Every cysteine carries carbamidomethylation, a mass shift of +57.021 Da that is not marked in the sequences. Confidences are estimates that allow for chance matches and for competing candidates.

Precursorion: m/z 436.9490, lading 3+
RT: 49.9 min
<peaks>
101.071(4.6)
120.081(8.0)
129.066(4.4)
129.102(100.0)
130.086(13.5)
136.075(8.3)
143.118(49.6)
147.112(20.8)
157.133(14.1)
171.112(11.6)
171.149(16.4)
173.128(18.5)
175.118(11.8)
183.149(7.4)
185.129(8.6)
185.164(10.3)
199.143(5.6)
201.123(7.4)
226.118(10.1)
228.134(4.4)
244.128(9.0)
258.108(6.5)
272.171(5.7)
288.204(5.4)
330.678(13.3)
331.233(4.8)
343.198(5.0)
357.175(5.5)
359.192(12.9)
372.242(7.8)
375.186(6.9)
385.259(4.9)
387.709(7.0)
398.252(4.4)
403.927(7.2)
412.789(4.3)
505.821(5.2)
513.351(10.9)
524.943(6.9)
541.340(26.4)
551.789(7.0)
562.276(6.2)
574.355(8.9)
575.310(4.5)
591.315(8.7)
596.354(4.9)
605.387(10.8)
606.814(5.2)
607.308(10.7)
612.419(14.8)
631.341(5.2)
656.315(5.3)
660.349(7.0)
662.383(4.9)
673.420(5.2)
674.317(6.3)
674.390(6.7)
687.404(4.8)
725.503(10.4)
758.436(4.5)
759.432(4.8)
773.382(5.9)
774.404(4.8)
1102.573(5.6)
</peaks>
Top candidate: VKAGEVIVKIPR
Estimated confidence: 50%
Also possible: VKAGEVLVKIPR (confidence 50%)
Labelled peaks (top candidate): 175.118: y1, 272.171: y2, 385.259: y3, 403.927: y11^3, 412.789: y7^2, 505.821: y9^2, 513.351: y4, 541.340: y10^2, 605.387: y11^2, 612.419: y5, 725.503: y6

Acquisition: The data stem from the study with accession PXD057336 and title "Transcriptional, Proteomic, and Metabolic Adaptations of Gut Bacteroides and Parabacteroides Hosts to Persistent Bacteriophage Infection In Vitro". The digest was prepared with trypsin. Fragment spectra were generated by HCD and measured on Orbitrap Exploris 480.